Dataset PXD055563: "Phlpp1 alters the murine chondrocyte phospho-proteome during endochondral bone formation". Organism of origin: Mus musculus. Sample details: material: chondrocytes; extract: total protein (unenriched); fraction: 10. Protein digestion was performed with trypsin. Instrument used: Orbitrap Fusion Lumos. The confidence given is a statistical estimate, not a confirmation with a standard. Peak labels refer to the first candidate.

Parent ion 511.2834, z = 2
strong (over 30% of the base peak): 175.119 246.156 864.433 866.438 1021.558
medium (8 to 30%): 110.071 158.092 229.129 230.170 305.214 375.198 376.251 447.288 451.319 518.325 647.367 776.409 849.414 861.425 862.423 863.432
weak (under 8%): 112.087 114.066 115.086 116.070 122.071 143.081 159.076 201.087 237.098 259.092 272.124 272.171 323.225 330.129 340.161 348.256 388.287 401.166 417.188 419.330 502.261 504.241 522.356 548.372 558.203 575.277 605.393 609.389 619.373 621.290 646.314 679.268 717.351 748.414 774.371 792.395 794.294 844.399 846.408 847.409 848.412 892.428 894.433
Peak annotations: 175.119 y1 | 246.156 y2 | 375.198 y3 | 504.241 y4 | 575.277 y5 | 646.314 y6 | 376.251 b1 | 447.288 b2 | 518.325 b3 | 647.367 b4 | 776.409 b5 | 158.092 y1-NH3 | 229.129 y2-NH3 | 348.256 a1 | 619.373 a4 | 748.414 a5 | 1021.558 parent | 272.124 int(AAE) | 330.129 int(AEE) | 401.166 int(AAEE) | 112.087 Imm-R-NH3 | 305.214 whole tag
Assignment: [+304.2071]-AAAEEAR
Estimated confidence: 0.99
Modifications: a TMTpro tag on the N-terminus | Chemical formula: C36[13C]7H73N11[15N]2O15 | Precursor mass error: -0.2 ppm | Share of listed intensity explained: 40% | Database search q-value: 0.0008 | From protein: Coiled-coil domain-containing protein 22 (Ccdc22, Q9JIG7) | Species: Mus musculus | Residues whose order the peaks leave open: none